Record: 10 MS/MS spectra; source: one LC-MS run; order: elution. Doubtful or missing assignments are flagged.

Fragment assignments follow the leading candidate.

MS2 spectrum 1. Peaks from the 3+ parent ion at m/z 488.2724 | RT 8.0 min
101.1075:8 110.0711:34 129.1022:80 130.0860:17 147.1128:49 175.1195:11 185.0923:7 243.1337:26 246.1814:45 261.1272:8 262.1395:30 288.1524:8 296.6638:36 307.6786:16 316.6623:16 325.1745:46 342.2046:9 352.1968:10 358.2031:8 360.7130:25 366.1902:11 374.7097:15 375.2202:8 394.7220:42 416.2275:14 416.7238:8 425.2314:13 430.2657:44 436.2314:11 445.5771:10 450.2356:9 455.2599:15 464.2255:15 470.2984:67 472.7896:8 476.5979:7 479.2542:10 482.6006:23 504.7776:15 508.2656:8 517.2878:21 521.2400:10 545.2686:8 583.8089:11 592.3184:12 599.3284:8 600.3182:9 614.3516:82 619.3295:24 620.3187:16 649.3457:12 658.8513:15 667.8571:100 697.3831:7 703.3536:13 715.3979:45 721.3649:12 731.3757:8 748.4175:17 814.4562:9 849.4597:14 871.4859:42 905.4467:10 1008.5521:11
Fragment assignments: 147.11 y1 | 246.18 y2 | 430.27 y4 | 614.35 y6 | 307.68 y6^2 | 715.40 y7 | 358.20 y7^2 | 871.49 y9 | 1008.55 y10 | 504.78 y10^2 | 583.81 y12^2 | 619.33 y13^2 | 667.86 y14^2 | 445.58 y14^3 | 455.26 b5 | 592.32 b6 | 296.66 b6^2 | 649.35 b7 | 325.17 b7^2 | 748.42 b8 | 374.71 b8^2 | 849.46 b9 | 425.23 b9^2 | 658.85 b14^2 | 129.10 y1-H2O | 130.09 y1-NH3 | 697.38 y7-H2O | 288.15 b6-NH3^2 | 316.66 b7-NH3^2 | 416.23 b9-H2O^2 | 416.72 b9-NH3^2 | 508.27 b11-H2O^2 | 600.32 b13-H2O^2 | 101.11 a1 | 482.60 precursor-NH3^3 | 185.09 internal PS | 464.23 internal PASAH | 110.07 imm H
Interpretation: KPASAHGVTPSPSVK [0.99]
Monoisotopic mass: 1461.7940 Da
Matched intensity: 70%

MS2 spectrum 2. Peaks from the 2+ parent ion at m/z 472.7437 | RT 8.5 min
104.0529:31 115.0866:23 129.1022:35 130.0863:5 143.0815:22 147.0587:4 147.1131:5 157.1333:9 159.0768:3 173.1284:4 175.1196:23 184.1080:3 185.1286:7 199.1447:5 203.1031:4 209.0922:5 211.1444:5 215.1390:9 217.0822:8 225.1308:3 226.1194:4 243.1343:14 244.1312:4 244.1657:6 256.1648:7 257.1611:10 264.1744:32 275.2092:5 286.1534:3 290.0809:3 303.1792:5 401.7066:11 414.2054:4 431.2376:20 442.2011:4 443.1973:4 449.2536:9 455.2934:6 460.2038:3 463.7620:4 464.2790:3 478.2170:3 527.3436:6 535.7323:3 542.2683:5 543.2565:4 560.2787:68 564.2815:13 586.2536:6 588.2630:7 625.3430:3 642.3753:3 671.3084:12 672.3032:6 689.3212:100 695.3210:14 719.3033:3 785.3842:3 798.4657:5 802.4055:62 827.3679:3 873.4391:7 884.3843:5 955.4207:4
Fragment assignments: 175.12 y1 | 303.18 y2 | 431.24 y3 | 560.28 y4 | 689.32 y5 | 802.41 y6 | 401.71 y6^2 | 873.44 y7 | 143.08 b2 | 256.16 b3 | 286.15 y2-NH3 | 414.21 y3-NH3 | 542.27 y4-H2O | 543.26 y4-NH3 | 671.31 y5-H2O | 672.30 y5-NH3 | 785.38 y6-NH3 | 115.09 a2 | 157.13 internal AL-CO | 185.13 internal AL | 215.14 internal LE-CO | 243.13 internal LE
Interpretation: AALEEQQR [0.99]
Monoisotopic mass: 943.4723 Da
Matched intensity: 59%

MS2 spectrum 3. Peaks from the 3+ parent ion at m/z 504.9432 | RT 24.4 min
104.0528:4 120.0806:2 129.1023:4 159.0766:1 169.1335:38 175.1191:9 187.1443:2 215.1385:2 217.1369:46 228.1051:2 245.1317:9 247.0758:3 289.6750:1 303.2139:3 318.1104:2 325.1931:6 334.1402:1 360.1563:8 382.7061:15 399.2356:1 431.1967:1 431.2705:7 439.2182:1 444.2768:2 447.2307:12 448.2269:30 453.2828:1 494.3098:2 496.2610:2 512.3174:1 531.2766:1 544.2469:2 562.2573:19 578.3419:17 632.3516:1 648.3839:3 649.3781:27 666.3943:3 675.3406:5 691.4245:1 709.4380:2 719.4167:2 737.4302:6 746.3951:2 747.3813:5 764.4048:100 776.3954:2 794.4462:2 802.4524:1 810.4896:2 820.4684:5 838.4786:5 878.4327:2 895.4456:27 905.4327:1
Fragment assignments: 175.12 y1 | 447.23 y4 | 562.26 y5 | 675.34 y6 | 776.40 y7 | 399.24 b3 | 512.32 b4 | 666.39 b6 | 737.43 b7 | 838.48 b8 | 544.25 y5-H2O | 494.31 b4-H2O | 648.38 b6-H2O | 719.42 b7-H2O | 820.47 b8-H2O | 215.14 a2 | 709.44 a7
Interpretation: EIRIPGATLDSANR [0.99]
Monoisotopic mass: 1511.8056 Da
Matched intensity: 17%

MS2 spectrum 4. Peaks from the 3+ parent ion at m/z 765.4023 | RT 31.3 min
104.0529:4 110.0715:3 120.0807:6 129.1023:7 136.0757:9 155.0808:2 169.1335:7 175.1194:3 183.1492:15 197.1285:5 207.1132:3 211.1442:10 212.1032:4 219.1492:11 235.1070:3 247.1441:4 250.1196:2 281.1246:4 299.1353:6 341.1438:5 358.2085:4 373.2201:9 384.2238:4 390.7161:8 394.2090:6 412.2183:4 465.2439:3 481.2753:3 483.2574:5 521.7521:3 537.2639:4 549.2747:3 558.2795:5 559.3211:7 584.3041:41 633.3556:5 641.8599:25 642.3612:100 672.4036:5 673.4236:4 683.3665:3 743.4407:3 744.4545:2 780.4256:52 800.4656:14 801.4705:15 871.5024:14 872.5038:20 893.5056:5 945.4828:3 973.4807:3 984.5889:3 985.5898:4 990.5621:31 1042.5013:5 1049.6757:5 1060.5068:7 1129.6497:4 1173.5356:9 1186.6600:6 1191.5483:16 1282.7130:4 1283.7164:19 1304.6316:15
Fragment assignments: 358.21 y3 | 584.30 y5 | 683.37 y6 | 780.43 y7 | 390.72 y7^2 | 893.51 y8 | 990.56 y9 | 235.11 b2 | 973.48 b10 | 1060.51 b11 | 1191.55 b12 | 1304.63 b13 | 129.10 y1-H2O | 1042.50 b11-H2O | 521.75 b11-H2O^2 | 1173.54 b12-H2O | 207.11 a2 | 945.48 a10 | 341.14 internal PEN | 537.26 internal PVPEN | 104.05 imm M | 110.07 imm H | 136.08 imm Y
Interpretation: YATGIGTHATSMIPLPVPENPK [0.90]
Monoisotopic mass: 2293.1777 Da
Matched intensity: 39%
Another precursor seems to contribute: FVPGGSIAGAISVPTR, 2+, precursor 764.93. Ions: 175.12 y1 | 247.14 b2 | 373.22 y3 | 559.32 y5 | 672.40 y6 | 743.44 y7 | 800.47 y8 | 871.50 y9 | 984.59 y10 | 1282.71 y14

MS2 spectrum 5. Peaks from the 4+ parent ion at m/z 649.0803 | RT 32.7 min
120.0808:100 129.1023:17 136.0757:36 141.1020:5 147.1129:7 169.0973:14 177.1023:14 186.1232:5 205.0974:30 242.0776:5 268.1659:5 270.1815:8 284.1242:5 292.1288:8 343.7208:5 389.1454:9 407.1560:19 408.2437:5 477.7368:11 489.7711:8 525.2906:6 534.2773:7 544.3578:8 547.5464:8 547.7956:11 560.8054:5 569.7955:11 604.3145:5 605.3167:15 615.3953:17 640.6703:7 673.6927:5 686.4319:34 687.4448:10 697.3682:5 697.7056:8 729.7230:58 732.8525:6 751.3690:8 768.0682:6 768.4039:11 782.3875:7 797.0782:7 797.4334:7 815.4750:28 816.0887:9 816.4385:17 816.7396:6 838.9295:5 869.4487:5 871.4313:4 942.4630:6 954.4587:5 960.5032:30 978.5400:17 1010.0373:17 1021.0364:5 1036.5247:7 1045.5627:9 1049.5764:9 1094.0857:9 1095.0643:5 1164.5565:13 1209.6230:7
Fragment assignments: 147.11 y1 | 544.36 y5 | 615.40 y6 | 686.43 y7 | 343.72 y7^2 | 815.48 y8 | 408.24 y8^2 | 978.54 y9 | 489.77 y9^2 | 1049.58 y10 | 525.29 y10^2 | 560.81 y11^2 | 960.50 y18^2 | 640.67 y18^3 | 1010.04 y19^2 | 673.69 y19^3 | 1045.56 y20^2 | 697.37 y20^3 | 1094.09 y21^2 | 729.72 y21^3 | 768.07 y22^3 | 797.08 y23^3 | 816.09 y24^3 | 205.10 b2 | 292.13 b3 | 407.16 b4 | 129.10 y1-H2O | 389.15 b4-H2O | 177.10 a2 | 141.10 internal PA-CO | 169.10 internal PA | 268.17 internal PAV | 284.12 internal DPA | 120.08 imm F | 136.08 imm Y | 697.71 y20^3 iso1 | 768.40 y22^3 iso1
Interpretation: FGSDPAVSQERADIAAYEAAIRGAK [0.50] or FGSDPAVSQERADIAAYEAAVRAAK [0.40]
More than one sequence is compatible with the scan.

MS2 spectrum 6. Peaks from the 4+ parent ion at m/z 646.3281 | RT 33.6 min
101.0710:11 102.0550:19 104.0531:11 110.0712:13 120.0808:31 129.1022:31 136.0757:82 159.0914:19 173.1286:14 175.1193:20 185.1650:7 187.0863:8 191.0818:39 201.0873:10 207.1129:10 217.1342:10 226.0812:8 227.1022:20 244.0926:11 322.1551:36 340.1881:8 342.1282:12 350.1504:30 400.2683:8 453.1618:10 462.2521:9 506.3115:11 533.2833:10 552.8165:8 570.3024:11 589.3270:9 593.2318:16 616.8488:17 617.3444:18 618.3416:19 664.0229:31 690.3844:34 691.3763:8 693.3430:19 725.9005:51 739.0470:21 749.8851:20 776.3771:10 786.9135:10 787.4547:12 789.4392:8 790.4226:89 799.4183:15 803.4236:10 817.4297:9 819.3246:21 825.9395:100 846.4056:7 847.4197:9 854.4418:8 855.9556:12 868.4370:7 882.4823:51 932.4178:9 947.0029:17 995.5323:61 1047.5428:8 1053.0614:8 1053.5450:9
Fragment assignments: 175.12 y1 | 506.31 y4 | 552.82 y9^2 | 616.85 y10^2 | 690.38 y11^2 | 725.90 y12^2 | 790.42 y13^2 | 825.94 y14^2 | 882.48 y15^2 | 947.00 y16^2 | 995.53 y17^2 | 664.02 y17^3 | 350.15 b2 | 593.23 b4 | 819.32 b6 | 932.42 b7 | 617.34 y5-H2O | 817.43 y14-NH3^2 | 322.16 a2 | 201.09 internal AE | 227.10 internal PE | 244.09 internal QD | 340.19 internal PEL | 342.13 internal DPE | 101.07 imm Q | 102.06 imm E | 120.08 imm F | 136.08 imm Y | 159.09 imm W
Interpretation: YWQDPELAEAFQARNKEAFIR [0.99]
Monoisotopic mass: 2581.2714 Da
Matched intensity: 67%

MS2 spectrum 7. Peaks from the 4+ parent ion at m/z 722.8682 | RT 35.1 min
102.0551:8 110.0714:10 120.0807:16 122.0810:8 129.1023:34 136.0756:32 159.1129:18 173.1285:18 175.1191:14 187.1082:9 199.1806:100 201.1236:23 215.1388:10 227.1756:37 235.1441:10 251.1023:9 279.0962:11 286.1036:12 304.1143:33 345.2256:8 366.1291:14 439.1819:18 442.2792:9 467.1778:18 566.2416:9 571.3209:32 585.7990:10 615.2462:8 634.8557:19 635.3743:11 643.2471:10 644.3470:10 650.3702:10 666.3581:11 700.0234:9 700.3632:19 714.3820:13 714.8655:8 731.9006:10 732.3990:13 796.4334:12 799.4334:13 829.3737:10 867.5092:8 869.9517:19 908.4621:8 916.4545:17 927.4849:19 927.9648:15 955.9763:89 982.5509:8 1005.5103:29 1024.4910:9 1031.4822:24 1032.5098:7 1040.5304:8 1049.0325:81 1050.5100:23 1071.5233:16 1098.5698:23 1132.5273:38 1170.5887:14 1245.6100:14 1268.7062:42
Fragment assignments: 175.12 y1 | 345.23 y3 | 571.32 y5 | 700.36 y6 | 799.43 y7 | 1268.71 y11 | 634.86 y11^2 | 731.90 y13^2 | 869.95 y15^2 | 955.98 y17^2 | 1005.51 y18^2 | 1049.03 y19^2 | 1098.57 y20^2 | 227.18 b2 | 199.18 a2 | 159.11 internal VS-CO | 187.11 internal VS | 215.14 internal IT | 251.10 internal DY-CO | 279.10 internal DY | 286.10 internal TSD-H2O | 304.11 internal TSD | 366.13 internal SDY | 467.18 internal TSDY | 102.06 imm E | 110.07 imm H | 120.08 imm F | 136.08 imm Y | 732.40 y13^2 iso1
Interpretation: LITSDYVSVGDFEGHPMLKVEPEGLR [0.99]
Monoisotopic mass: 2887.4426 Da
Matched intensity: 61%

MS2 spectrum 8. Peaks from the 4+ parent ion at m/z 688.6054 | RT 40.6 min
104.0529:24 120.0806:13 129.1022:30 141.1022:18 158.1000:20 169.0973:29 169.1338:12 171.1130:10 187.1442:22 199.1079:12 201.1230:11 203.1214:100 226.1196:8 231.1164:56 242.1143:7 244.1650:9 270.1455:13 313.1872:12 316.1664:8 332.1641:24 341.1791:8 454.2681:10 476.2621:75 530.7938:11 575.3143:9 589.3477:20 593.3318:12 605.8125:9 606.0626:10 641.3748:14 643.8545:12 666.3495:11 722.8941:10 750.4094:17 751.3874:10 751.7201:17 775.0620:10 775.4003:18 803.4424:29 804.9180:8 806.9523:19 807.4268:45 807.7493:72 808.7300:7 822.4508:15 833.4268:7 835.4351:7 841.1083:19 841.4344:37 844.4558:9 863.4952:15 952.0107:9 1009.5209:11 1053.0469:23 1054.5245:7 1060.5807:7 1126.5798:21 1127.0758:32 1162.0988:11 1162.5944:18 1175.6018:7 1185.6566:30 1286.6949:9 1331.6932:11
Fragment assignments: 476.26 y4 | 589.35 y5 | 803.44 y7 | 1060.58 y9 | 530.79 y9^2 | 1175.60 y10 | 1331.69 y12 | 666.35 y12^2 | 722.89 y13^2 | 952.01 y17^2 | 1009.52 y18^2 | 1053.05 y19^2 | 1126.58 y20^2 | 751.39 y20^3 | 1162.10 y21^2 | 775.06 y21^3 | 807.43 y22^3 | 605.81 y22^4 | 841.11 y23^3 | 231.12 b2 | 332.16 b3 | 835.44 y15-NH3^2 | 203.12 a2 | 141.10 internal PA-CO | 169.10 internal PA | 171.11 internal LG | 199.11 internal TP | 201.12 internal VT | 270.15 internal TPA | 316.17 internal PAF | 104.05 imm M | 120.08 imm F | 606.06 y22^4 iso1 | 751.72 y20^3 iso1 | 775.40 y21^3 iso1 | 1127.08 y20^2 iso1 | 1162.59 y21^2 iso1
Interpretation: MVTPAFSDCINKLGVDEKDVIPFGR [0.99]
Monoisotopic mass: 2750.3772 Da
Matched intensity: 64%

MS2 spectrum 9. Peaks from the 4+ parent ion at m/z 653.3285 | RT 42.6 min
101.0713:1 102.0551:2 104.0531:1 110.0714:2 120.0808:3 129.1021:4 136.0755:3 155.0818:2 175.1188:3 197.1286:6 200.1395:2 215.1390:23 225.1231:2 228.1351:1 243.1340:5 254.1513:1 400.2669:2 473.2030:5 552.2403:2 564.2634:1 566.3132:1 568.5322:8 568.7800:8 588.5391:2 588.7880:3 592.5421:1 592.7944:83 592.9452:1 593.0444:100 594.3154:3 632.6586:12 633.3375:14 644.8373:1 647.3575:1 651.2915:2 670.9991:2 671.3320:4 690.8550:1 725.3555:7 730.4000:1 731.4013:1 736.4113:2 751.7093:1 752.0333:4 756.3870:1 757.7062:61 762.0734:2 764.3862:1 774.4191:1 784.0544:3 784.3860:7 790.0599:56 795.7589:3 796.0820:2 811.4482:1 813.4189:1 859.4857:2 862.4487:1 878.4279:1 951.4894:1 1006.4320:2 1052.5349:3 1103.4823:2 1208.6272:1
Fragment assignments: 175.12 y1 | 736.41 y6 | 633.34 y10^2 | 690.86 y11^2 | 594.32 y14^3 | 632.66 y15^3 | 671.00 y16^3 | 725.36 y17^3 | 757.71 y18^3 | 568.53 y18^4 | 790.06 y19^3 | 592.79 y19^4 | 243.13 b2 | 225.12 b2-H2O | 102.06 a1 | 215.14 a2 | 200.14 internal KA | 473.20 internal PPYD | 101.07 imm Q | 104.05 imm M | 120.08 imm F | 136.08 imm Y | 568.78 y18^4 iso1 | 593.04 y19^4 iso1 | 671.33 y16^3 iso1
Interpretation: ELPPYDDRLMDELMRKAFSQR [0.99]
Monoisotopic mass: 2609.2730 Da
Matched intensity: 84%

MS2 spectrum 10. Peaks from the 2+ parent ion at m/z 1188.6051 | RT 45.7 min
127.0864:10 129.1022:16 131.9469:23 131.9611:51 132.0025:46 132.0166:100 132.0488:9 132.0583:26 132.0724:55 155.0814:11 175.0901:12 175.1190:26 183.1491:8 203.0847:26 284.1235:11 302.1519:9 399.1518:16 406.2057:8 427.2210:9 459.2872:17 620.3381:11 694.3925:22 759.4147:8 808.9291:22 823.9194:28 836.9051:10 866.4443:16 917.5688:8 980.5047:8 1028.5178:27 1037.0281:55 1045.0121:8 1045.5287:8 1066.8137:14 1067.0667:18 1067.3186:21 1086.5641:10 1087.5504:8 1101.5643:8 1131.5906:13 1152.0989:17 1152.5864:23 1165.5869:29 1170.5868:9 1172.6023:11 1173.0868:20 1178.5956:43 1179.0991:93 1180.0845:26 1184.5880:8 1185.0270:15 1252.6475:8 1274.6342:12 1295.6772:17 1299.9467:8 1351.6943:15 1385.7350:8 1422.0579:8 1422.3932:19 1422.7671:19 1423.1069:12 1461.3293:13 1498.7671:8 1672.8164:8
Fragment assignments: 175.12 y1 | 1172.60 b10 | 1101.56 b20^2 | 1180.08 precursor-NH3^2
Interpretation: MINDLINQMVEAGVHLGHQTR [0.60] or MMAAVGLAGKNSVEELEREVSR [0.15]
More than one sequence is compatible with the scan.

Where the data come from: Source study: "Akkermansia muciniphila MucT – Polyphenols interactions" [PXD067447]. Species: Akkermansia muciniphila ATCC BAA-835. Recorded for this sample: strain: MucT (ATCC BAA-835); material: cells; medium: basal medium; treatment: vehicle control; time: 12 h. Proteolysis was carried out with trypsin. Acquisition details: instrument Orbitrap Exploris 480, fragmentation HCD.